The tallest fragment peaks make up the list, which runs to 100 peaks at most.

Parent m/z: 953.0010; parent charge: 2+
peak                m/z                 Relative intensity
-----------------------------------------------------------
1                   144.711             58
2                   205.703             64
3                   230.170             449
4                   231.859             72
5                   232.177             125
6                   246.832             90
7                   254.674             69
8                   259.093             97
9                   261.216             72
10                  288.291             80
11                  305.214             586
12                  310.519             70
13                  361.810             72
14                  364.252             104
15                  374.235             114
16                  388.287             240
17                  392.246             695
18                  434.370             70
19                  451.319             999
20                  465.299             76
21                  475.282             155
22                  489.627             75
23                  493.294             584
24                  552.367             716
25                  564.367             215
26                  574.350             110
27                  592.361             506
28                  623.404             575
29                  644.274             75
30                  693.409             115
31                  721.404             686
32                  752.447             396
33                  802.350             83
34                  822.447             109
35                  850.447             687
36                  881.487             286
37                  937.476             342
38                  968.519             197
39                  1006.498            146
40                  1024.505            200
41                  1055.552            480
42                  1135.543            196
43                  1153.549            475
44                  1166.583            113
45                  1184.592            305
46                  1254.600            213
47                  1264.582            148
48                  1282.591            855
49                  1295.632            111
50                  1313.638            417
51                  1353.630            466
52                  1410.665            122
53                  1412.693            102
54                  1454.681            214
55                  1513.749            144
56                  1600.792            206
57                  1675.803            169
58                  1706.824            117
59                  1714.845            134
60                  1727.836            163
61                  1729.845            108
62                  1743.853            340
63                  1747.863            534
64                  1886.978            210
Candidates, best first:
* (+304.21)-STVEESSEEATK(+304.21)	confident
PTMs: a TMTpro tag on the N-terminus and a TMTpro tag on K12 | Formula: C67[13C]14H135N15[15N]4O32 | Theoretical neutral mass: 1903.9872 Da | Mass error: +0.1 ppm | Protein match: Cardiomyopathy-associated protein 5 (Cmya5, Q70KF4) | Residues: 2751-2762 | Taxon: Mus musculus | Stretches of unproven order: none
Ion assignments: int. EE at 259.093, tag ion at 305.214, a1 at 364.252, b1 at 392.246, y1 at 451.319, a2 at 465.299, b2-H2O at 475.282, b2 at 493.294, y2 at 552.367, a3 at 564.367, b3-H2O at 574.350, b3 at 592.361, y3 at 623.404, a4 at 693.409, b4 at 721.404, y4 at 752.447, a5 at 822.447, b5 at 850.447, y5 at 881.487, b6 at 937.476, y6 at 968.519, b7-H2O at 1006.498, b7 at 1024.505, y7 at 1055.552, b8-H2O at 1135.543, b8 at 1153.549, y8-H2O at 1166.583, y8 at 1184.592, a9 at 1254.600, b9-H2O at 1264.582, b9 at 1282.591, y9-H2O at 1295.632, y9 at 1313.638, b10 at 1353.630, y10 at 1412.693, b11 at 1454.681, y11 at 1513.749

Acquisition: Source organism: Mus musculus. The sample: strain: C57BL/6J; genotype: wild type; mixed in run: ages 6, 15, 24 and 30 months. Enzyme used for proteolysis: trypsin. Spectrometer: Orbitrap Fusion Lumos.